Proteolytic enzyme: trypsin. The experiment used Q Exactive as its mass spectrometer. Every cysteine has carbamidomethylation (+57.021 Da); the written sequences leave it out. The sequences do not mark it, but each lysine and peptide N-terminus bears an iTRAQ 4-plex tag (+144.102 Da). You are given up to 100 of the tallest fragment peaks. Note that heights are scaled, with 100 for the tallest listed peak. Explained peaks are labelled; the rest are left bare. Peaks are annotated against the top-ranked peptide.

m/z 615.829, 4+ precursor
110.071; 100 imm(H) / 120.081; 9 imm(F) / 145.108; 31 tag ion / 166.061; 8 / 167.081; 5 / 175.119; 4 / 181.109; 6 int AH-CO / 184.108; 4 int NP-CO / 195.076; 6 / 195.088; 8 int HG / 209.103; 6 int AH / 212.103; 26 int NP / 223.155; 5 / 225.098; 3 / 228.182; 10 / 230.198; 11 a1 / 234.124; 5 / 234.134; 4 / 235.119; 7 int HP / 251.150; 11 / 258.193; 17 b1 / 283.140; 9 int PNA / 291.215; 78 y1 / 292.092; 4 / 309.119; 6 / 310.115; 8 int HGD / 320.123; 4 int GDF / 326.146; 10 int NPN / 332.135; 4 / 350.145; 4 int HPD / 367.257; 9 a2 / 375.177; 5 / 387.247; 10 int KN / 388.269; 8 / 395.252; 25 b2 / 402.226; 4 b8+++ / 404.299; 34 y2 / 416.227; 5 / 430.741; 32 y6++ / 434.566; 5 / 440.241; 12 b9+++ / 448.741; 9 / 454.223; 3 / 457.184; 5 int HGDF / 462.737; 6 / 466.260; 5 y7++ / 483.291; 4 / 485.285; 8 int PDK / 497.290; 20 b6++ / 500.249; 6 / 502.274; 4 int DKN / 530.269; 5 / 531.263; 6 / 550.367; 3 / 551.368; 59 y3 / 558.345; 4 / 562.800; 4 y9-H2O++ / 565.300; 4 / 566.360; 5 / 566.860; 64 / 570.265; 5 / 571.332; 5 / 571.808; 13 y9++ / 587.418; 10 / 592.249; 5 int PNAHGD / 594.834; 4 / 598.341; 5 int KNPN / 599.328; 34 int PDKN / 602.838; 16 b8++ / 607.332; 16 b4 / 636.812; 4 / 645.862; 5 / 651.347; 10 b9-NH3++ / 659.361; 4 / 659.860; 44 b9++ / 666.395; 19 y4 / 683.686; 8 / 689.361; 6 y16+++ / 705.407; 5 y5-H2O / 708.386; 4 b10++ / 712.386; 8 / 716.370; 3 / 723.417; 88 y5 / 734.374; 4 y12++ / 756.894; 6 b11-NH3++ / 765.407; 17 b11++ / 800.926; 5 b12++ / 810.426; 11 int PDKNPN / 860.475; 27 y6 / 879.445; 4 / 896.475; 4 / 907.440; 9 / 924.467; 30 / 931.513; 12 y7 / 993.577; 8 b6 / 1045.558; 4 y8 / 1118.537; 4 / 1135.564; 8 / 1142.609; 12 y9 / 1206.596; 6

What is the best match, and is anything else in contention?
1) LHPDKNPNNPNAHGDFLK, 0.99